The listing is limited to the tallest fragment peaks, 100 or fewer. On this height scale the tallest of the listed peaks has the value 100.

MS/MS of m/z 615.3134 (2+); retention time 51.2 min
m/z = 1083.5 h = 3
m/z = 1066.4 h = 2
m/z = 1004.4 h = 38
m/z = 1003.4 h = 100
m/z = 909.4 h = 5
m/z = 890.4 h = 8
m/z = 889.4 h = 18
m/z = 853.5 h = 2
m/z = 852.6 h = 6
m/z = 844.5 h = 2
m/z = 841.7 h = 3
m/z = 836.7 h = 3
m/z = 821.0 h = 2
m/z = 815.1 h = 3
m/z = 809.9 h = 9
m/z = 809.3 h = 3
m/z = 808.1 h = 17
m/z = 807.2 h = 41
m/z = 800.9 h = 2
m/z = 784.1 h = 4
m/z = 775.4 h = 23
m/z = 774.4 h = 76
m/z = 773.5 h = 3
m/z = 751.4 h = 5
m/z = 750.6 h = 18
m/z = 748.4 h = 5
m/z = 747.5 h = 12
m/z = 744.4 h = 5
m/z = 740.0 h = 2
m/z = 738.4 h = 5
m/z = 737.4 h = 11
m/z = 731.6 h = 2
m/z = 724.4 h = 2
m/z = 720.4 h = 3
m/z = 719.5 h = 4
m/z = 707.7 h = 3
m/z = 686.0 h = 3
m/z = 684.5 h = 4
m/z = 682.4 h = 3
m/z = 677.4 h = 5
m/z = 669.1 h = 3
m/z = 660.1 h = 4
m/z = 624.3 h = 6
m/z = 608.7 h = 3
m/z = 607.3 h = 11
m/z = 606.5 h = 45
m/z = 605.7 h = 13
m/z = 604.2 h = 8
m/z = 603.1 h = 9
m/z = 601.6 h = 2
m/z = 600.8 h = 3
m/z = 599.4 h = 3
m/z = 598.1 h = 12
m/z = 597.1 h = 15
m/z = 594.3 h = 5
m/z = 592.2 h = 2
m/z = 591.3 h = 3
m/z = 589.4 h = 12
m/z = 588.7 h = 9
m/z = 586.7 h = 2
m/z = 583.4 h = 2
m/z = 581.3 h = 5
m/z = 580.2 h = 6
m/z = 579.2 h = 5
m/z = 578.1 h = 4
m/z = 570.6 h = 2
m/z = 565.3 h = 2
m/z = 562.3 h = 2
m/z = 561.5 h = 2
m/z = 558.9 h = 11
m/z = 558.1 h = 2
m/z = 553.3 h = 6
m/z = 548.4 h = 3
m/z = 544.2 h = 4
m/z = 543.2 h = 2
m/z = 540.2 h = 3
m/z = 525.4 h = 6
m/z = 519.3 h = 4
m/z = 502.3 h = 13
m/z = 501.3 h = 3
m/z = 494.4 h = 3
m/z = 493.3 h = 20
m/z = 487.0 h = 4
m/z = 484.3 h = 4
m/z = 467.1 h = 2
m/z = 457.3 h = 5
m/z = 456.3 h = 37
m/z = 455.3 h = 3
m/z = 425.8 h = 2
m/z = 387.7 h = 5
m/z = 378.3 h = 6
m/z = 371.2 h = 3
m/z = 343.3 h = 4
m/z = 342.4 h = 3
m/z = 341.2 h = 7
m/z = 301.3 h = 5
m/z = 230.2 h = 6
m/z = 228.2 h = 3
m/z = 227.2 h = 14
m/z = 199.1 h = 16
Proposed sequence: IINDPALDC(cam)AK
Probability: 99%
Runners-up: none found
PTMs: carbamidomethylation on C9
Formula: C52H88N14O18S
Error: +0.1 ppm
Share of listed intensity explained: 56%
Order taken from the database: C9-A10
Ion assignments: 378.3 -> y3, 493.3 -> y4, 677.4 -> y6, 774.4 -> y7, 889.4 -> y8, 1003.4 -> y9, 502.3 -> y9^2+, 558.9 -> y10^2+, 227.2 -> b2, 341.2 -> b3, 456.3 -> b4, 553.3 -> b5, 624.3 -> b6, 737.4 -> b7, 1083.5 -> b10, 589.4 -> y5-NH3, 719.5 -> b7-H2O, 199.1 -> a2, 606.5 -> precursor-H2O^2+, 457.3 -> b4 isotope, 494.4 -> y4 isotope, 738.4 -> b7 isotope, 775.4 -> y7 isotope, 890.4 -> y8 isotope, 1004.4 -> y9 isotope

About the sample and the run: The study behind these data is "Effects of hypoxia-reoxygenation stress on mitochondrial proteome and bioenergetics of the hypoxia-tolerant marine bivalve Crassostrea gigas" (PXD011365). Sample source (organism): Magallana gigas. Recorded for this sample: material: gill mitochondria; extract: phosphoprotein-enriched mitochondrial proteins. Peptides were produced with trypsin as the protease. Spectra were acquired by CID fragmentation. Fragments were measured at unit resolution, so match them within 0.5 m/z.